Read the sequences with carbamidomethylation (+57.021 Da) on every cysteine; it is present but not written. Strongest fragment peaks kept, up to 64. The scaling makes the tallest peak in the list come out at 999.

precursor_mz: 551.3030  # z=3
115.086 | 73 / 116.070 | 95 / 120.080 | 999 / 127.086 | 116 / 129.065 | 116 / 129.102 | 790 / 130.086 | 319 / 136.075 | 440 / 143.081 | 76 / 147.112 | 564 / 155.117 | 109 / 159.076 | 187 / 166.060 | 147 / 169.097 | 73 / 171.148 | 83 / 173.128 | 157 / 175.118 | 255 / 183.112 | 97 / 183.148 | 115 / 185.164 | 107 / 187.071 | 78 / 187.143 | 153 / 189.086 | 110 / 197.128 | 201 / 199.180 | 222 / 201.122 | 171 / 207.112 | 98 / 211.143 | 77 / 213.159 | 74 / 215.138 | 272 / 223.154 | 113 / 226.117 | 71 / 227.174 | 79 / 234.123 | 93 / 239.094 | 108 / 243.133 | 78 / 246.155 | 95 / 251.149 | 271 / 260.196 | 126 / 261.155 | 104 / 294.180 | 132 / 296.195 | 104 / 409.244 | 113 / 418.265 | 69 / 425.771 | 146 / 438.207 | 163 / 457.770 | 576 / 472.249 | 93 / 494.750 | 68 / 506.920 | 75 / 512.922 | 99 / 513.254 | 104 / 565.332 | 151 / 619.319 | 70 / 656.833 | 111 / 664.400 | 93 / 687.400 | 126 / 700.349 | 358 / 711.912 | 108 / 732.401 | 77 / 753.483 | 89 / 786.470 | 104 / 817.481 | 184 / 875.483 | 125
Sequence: STVHGHAGQLVFGTLK
Confidence in the match: 0.90
Elemental formula: C74H118N22O21; Monoisotopic mass: 1650.8842 Da; Precursor mass error: +1.8 ppm; Explained intensity: 34%; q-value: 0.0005; Species: Sparus aurata; Neutral mass: 1650.887 Da
Marked peaks:
115.086 | 73 [unassigned] / 116.070 | 95 [unassigned] / 120.080 | 999 [immonium F] / 127.086 | 116 [unassigned] / 129.065 | 116 [unassigned] / 129.102 | 790 [y1-H2O] / 130.086 | 319 [y1-NH3] / 136.075 | 440 [unassigned] / 143.081 | 76 [unassigned] / 147.112 | 564 [y1] / 155.117 | 109 [unassigned] / 159.076 | 187 [unassigned] / 166.060 | 147 [unassigned] / 169.097 | 73 [unassigned] / 171.148 | 83 [unassigned] / 173.128 | 157 [unassigned] / 175.118 | 255 [unassigned] / 183.112 | 97 [unassigned] / 183.148 | 115 [unassigned] / 185.164 | 107 [unassigned] / 187.071 | 78 [unassigned] / 187.143 | 153 [unassigned] / 189.086 | 110 [b2] / 197.128 | 201 [unassigned] / 199.180 | 222 [unassigned] / 201.122 | 171 [y4-NH3 2+] / 207.112 | 98 [unassigned] / 211.143 | 77 [unassigned] / 213.159 | 74 [unassigned] / 215.138 | 272 [unassigned] / 223.154 | 113 [unassigned] / 226.117 | 71 [unassigned] / 227.174 | 79 [unassigned] / 234.123 | 93 [unassigned] / 239.094 | 108 [unassigned] / 243.133 | 78 [unassigned] / 246.155 | 95 [unassigned] / 251.149 | 271 [unassigned] / 260.196 | 126 [y2] / 261.155 | 104 [unassigned] / 294.180 | 132 [unassigned] / 296.195 | 104 [unassigned] / 409.244 | 113 [unassigned] / 418.265 | 69 [y4] / 425.771 | 146 [unassigned] / 438.207 | 163 [b9 2+] / 457.770 | 576 [unassigned] / 472.249 | 93 [unassigned] / 494.750 | 68 [b10 2+] / 506.920 | 75 [unassigned] / 512.922 | 99 [unassigned] / 513.254 | 104 [unassigned] / 565.332 | 151 [y5] / 619.319 | 70 [unassigned] / 656.833 | 111 [unassigned] / 664.400 | 93 [y6] / 687.400 | 126 [unassigned] / 700.349 | 358 [unassigned] / 711.912 | 108 [unassigned] / 732.401 | 77 [y14 2+] / 753.483 | 89 [unassigned] / 786.470 | 104 [unassigned] / 817.481 | 184 [unassigned] / 875.483 | 125 [unassigned]

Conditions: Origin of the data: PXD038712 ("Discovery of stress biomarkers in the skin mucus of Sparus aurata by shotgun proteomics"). This sample is of Sparus aurata origin. Recorded for this sample: material: skin mucus; treatment: hypoxia. The protease here was trypsin. For these measurements the instrument was Q Exactive.